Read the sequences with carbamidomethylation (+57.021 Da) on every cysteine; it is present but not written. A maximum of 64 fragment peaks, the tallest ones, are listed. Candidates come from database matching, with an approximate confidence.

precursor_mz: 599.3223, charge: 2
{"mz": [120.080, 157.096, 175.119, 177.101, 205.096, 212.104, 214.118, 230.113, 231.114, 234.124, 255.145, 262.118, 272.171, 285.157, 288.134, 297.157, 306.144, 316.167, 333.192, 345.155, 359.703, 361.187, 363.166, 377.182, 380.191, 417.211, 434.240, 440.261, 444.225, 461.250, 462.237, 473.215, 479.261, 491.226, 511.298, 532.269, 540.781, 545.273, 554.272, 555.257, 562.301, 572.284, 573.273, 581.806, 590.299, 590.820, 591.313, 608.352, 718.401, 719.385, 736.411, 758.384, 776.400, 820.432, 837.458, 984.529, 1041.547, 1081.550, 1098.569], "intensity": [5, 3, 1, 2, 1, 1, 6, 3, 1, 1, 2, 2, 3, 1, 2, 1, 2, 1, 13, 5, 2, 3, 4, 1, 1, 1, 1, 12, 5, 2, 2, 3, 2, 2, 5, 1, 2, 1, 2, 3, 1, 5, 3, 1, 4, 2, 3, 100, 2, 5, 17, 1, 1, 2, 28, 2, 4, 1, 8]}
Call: VGGFTQPAPAPR
Est. probability: 99%
Modifications: none
Formula: C54H84N16O15
Calculated monoisotopic mass: 1196.6302 Da
Share of listed intensity explained: 87%
Cleavages seen: 10 of 11
From protein: E-cinnamoyl-CoA:R-phenyllactate CoA transferase (fldA, A0A0D8FU31)
Residues: 321-332
Taxon: Ferrimicrobium acidiphilum
Neutral mass: 1196.630 Da
Matched peaks: 120.080 = imm(F) | 157.096 = b2 | 175.119 = y1 | 177.101 = internal-GF-28 | 205.096 = internal-GF | 212.104 = internal-TQ-18 | 214.118 = b3 | 230.113 = internal-TQ | 255.145 = y2-17 | 262.118 = internal-GGF | 272.171 = y2 | 288.134 = internal-GFT-18 | 297.157 = internal-QPA | 306.144 = internal-GFT | 333.192 = a4 | 361.187 = b4 | 363.166 = internal-GGFT | 377.182 = internal-FTQ | 434.240 = a5 | 440.261 = y4 | 444.225 = b5-18 | 462.237 = b5 | 511.298 = y5 | 540.781 = y11-18^2+ | 562.301 = a6 | 572.284 = b6-18 | 573.273 = b6-17 | 590.299 = b6 | 608.352 = y6 | 719.385 = y7-17 | 736.411 = y7 | 758.384 = b8 | 820.432 = y8-17 | 837.458 = y8 | 984.529 = y9 | 1041.547 = y10 | 1081.550 = y11-17 | 1098.569 = y11

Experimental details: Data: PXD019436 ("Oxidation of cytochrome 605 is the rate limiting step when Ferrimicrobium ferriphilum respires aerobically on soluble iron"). Derived from Ferrimicrobium acidiphilum DSM 19497. Sample details: strain: DSM 19497; material: cells. Digestion was done with trypsin. The instrument in this experiment was Orbitrap Fusion; ions were fragmented by HCD.